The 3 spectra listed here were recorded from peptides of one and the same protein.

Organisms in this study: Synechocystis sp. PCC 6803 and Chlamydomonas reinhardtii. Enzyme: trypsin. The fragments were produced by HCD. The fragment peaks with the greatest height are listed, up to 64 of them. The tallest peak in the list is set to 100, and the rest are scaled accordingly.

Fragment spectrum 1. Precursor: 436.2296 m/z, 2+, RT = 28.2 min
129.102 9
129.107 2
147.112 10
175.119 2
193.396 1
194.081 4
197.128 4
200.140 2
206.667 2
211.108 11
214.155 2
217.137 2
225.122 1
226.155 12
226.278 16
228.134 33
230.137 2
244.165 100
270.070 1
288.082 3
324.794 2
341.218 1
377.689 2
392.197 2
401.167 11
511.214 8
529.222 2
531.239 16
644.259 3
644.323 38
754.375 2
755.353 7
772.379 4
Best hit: VQIGDDPK
Estimated probability: 99%
Runners-up: none found
Explained peaks:
* 129.102 = y1-H2O
* 147.112 = y1
* 200.140 = a2
* 211.108 = b2-NH3
* 226.155 = y2-H2O
* 228.134 = b2
* 244.165 = y2
* 288.082 = GDD internal
* 341.218 = b3
* 377.689 = y7-H2O 2+
* 401.167 = IGDD internal
* 531.239 = y5
* 644.323 = y6
* 754.375 = y7-H2O
* 755.353 = y7-NH3
* 772.379 = y7

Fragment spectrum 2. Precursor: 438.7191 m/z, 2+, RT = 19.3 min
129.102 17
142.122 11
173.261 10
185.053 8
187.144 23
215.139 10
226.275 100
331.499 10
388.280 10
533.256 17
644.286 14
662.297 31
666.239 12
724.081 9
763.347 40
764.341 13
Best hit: LTEEEQK
Estimated probability: 99%
Runners-up: none found
Explained peaks:
* 129.102 = y1-H2O
* 187.144 = a2
* 215.139 = b2
* 533.256 = y4
* 644.286 = y5-H2O
* 662.297 = y5
* 763.347 = y6

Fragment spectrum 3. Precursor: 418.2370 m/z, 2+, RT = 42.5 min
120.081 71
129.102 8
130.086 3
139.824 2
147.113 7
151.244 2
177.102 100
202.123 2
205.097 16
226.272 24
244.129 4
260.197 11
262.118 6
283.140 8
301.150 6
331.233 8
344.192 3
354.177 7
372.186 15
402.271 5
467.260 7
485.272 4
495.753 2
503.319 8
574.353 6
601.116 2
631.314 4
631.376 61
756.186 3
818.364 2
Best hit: GFGATAALK
Estimated probability: 99%
Runners-up: none found
Explained peaks:
* 120.081 = Imm-F
* 129.102 = y1-H2O
* 130.086 = y1-NH3
* 147.113 = y1
* 177.102 = a2
* 205.097 = b2
* 244.129 = ATA internal
* 260.197 = y2
* 262.118 = b3
* 301.150 = GATA internal
* 331.233 = y3
* 402.271 = y4
* 503.319 = y5
* 574.353 = y6
* 631.376 = y7

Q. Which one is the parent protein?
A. Elongation factor 3 (CHLRE_04g222700v5, A8ISZ1, Chlamydomonas reinhardtii).

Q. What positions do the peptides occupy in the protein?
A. GFGATAALK (58-66), LTEEEQK (796-802), VQIGDDPK (809-816).

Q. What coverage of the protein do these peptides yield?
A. 24 of 1053 residues (2%).